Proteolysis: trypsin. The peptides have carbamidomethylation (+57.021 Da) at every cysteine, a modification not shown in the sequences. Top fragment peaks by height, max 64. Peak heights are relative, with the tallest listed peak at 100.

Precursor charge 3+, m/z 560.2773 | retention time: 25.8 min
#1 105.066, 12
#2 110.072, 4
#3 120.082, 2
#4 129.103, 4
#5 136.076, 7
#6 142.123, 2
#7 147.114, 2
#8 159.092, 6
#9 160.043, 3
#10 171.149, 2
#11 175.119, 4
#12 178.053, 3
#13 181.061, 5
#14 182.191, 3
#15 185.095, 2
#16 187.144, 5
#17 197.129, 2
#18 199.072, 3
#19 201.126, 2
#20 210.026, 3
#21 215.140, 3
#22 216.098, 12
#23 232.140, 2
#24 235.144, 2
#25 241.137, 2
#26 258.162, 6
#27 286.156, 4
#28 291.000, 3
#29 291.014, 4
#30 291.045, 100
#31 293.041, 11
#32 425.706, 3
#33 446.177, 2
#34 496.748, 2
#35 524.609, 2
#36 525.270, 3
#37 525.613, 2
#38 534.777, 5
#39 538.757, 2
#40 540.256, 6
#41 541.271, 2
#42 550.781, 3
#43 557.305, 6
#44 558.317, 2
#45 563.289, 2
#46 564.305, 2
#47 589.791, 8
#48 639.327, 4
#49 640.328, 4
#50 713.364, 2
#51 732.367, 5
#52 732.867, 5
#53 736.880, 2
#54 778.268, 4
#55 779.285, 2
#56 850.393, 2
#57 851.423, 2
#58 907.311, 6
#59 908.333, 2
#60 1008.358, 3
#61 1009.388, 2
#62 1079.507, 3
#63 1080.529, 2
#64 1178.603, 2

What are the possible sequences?
SQWVVSAAHCYKSR, 0.99

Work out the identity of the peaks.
[(175.119, "y_1"), (850.393, "y_6"), (425.706, "y_6++"), (496.748, "y_8++"), (1079.507, "y_9"), (540.256, "y_9++"), (589.791, "y_10++"), (639.327, "y_11++"), (732.367, "y_12++"), (216.098, "b_2"), (199.072, "b_2-NH3"), (110.072, "immonium H"), (136.076, "immonium Y"), (159.092, "immonium W"), (732.867, "y_12++ iso1")]

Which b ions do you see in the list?
b2.

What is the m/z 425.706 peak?
m/z 425.706 is identified as y_6++, representing the last 6 residues (HCYKSR), charge 2+.

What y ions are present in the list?
y1, y6, y8, y9, y10, y11 and y12.

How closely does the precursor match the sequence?
Compared with the calculated m/z (560.2755), the error amounts to +3.3 ppm.